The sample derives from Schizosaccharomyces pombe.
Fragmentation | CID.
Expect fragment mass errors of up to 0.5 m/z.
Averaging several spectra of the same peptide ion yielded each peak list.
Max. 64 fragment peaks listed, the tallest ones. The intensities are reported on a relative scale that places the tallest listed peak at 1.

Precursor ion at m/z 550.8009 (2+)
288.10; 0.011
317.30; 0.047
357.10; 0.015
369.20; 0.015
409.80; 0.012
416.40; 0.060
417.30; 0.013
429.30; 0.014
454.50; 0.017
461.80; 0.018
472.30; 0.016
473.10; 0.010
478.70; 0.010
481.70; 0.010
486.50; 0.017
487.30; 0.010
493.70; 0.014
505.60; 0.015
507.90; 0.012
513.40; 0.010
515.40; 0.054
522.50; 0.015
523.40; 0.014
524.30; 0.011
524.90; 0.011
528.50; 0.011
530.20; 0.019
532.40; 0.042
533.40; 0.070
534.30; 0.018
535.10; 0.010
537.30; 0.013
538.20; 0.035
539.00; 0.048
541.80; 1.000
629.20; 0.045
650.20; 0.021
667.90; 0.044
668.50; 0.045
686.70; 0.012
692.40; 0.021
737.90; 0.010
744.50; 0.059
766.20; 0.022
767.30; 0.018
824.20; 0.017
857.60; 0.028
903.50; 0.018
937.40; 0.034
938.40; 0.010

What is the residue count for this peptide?
Peptide length = 10 residues.

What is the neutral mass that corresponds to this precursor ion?
1099.587 Da = 2 × (m/z − 1.00728).

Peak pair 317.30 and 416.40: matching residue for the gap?
The gap equals 99.10 and corresponds to valine (V), which has a residue mass of 99.07.

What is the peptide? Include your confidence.
QDIDNVVGLK
Confidence in the match: confident

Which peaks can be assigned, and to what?
541.80 = precursor-H2O++ | 416.40 = y4 | 744.50 = y7 | 515.40 = y5 | 317.30 = y3 | 668.50 = b6-NH3 | 857.60 = y8 | 417.30 = y4 isotope